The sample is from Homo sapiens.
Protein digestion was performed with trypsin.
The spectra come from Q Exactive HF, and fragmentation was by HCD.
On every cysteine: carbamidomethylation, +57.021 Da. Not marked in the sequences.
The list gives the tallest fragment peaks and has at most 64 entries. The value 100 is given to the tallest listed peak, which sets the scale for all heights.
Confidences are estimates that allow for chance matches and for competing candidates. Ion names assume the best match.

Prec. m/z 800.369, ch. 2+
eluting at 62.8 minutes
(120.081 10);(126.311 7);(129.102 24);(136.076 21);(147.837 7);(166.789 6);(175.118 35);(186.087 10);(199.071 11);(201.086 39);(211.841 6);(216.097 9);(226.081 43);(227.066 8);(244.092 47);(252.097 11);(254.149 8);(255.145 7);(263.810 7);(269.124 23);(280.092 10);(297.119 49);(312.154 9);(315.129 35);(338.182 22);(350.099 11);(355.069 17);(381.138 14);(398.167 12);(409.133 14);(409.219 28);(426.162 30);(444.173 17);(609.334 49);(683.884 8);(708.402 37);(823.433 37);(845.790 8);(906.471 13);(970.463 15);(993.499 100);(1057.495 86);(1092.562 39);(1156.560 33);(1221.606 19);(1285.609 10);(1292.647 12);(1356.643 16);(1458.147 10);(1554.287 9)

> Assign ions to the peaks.
175.118 (y1); 338.182 (y2); 409.219 (y3); 609.334 (y5); 708.402 (y6); 823.433 (y7); 970.463 (y8); 1057.495 (y9); 1156.560 (y10); 1285.609 (y11); 1356.643 (y12); 244.092 (b2); 315.129 (b3); 444.173 (b4); 906.471 (y8-CH4SO); 993.499 (y9-CH4SO); 1092.562 (y10-CH4SO); 1221.606 (y11-CH4SO); 1292.647 (y12-CH4SO); 226.081 (b2-H2O); 227.066 (b2-NH3); 297.119 (b3-H2O); 426.162 (b4-H2O); 216.097 (a2); 186.087 (int(NA)); 201.086 (int(AE)); 350.099 (int(SM(ox)D)); 136.076 (Y immonium)

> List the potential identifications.
* ENAEVSM(ox)DVSLAYR, probability 0.99

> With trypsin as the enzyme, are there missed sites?
Missed sites: 0.

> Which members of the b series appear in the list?
b2, b3 and b4.

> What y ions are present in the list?
y1, y2, y3, y5, y6, y7, y8, y9, y10, y11 and y12.

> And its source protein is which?
Protein wntless homolog (WLS, Q5T9L3), residues 128 to 141.